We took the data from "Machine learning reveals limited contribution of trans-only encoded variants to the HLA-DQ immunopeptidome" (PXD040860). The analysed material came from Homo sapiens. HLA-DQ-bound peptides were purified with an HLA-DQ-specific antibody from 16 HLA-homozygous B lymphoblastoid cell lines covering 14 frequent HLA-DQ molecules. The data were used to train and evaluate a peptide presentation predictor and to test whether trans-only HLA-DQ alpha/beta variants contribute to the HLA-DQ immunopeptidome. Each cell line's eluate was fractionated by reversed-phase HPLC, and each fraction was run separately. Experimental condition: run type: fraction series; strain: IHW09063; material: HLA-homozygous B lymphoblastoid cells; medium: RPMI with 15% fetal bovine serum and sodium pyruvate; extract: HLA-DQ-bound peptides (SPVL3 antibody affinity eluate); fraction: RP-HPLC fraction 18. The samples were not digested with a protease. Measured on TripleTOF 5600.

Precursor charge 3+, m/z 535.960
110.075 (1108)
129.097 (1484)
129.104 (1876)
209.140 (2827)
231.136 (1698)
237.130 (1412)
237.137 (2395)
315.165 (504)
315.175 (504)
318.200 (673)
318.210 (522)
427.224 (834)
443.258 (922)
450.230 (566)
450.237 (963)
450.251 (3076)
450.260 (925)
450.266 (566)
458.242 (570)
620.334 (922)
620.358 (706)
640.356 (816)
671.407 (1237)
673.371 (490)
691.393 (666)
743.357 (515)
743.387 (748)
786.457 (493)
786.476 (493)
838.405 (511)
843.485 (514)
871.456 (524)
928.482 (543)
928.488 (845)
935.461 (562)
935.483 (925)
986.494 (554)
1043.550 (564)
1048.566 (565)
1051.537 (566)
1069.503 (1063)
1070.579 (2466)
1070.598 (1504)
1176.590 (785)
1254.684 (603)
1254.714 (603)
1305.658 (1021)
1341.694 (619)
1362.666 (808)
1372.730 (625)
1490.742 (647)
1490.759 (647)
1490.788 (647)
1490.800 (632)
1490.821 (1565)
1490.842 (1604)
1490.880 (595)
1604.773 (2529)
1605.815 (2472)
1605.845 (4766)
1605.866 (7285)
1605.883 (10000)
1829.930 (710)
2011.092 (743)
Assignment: HVVNIGAEDLKEGKP
Assignment confidence: very strong
Mods: none | Calculated monoisotopic mass: 1604.8522 Da | Intensity explained: 34% | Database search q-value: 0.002 | Source protein: Plastin-2 (LCP1, P13796) | Residues: 207-221 | Taxon: Homo sapiens | Neutral mass: 1604.858 Da
Explained peaks: 671.407 y6, 786.457 y7, 458.242 y8++, 986.494 y9, 1043.550 y10, 237.137 b2, 450.251 b4, 620.358 b6, 691.393 b7, 935.461 b9, 1048.566 b10, 1305.658 b12, 1362.666 b13, 1490.800 b14, 318.200 b3-H2O, 673.371 b7-H2O, 110.075 a1, 209.140 a2, 1605.866 p, 315.165 KEG internal, 443.258 KEGK internal